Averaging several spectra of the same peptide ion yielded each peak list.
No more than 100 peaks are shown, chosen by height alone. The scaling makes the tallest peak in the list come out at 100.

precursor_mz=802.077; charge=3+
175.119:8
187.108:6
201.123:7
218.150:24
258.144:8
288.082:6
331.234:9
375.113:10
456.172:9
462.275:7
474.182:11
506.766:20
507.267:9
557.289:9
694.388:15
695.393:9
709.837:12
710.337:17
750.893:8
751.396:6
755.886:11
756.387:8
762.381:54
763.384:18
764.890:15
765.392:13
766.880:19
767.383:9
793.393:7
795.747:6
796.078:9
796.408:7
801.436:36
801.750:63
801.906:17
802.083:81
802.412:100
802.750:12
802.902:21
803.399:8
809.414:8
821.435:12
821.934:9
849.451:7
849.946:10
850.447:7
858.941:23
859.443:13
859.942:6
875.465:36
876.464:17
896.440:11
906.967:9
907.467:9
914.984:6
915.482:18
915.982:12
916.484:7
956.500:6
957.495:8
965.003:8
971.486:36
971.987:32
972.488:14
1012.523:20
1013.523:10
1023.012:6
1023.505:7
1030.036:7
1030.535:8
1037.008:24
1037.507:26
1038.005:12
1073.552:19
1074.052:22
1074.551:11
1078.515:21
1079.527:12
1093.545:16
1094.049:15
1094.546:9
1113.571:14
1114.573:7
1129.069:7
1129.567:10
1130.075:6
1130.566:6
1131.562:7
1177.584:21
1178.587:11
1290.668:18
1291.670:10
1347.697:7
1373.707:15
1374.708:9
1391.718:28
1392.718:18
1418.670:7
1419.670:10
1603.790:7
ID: SGISFVDRSEVLTHIGN(deam)EMLAK [0.98]
Mods: deamidation on N17
Explained intensity: 33%
Bond coverage: 11 of 21
Organism: Escherichia coli
Residues the ladder does not order: S1-I3, S4-E10, N17-E18, A21-K22
Peak identities:
- 218.150: y2
- 331.234: y3
- 462.275: y4
- 258.144: b3
- 1078.515: b10
- 1177.584: b11
- 1290.668: b12
- 1391.718: b13
- 764.890: b14^2
- 821.435: b15^2
- 849.946: b16^2
- 201.123: y2-NH3
- 1373.707: b13-H2O
- 755.886: b14-H2O^2
- 802.083: prec^3
- 756.387: b14-H2O^2 iso1
- 765.392: b14^2 iso1
- 802.412: prec^3 iso1
- 802.750: prec^3 iso2
- 821.934: b15^2 iso1
- 850.447: b16^2 iso1
- 1079.527: b10 iso1
- 1178.587: b11 iso1
- 1291.670: b12 iso1
- 1374.708: b13-H2O iso1
- 1392.718: b13 iso1

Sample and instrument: Sample source (organism): Escherichia coli. The experiment used HCD for fragmentation.